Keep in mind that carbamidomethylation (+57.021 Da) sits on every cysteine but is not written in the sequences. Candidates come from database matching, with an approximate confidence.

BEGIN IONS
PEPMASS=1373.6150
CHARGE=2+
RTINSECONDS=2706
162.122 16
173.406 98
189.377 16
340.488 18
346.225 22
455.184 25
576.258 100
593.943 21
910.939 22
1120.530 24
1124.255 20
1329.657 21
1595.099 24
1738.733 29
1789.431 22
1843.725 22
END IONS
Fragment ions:
576.26  y5
1738.73  y14
Match: VATMAWNSFEHLECYFAIPCSGR, 60% or another sequence or form, 40%

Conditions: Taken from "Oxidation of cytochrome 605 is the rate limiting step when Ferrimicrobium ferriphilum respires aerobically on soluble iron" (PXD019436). Source species: Ferrimicrobium acidiphilum DSM 19497. The enzyme used for digestion was trypsin. The spectra come from Orbitrap Fusion, and fragmentation was by HCD.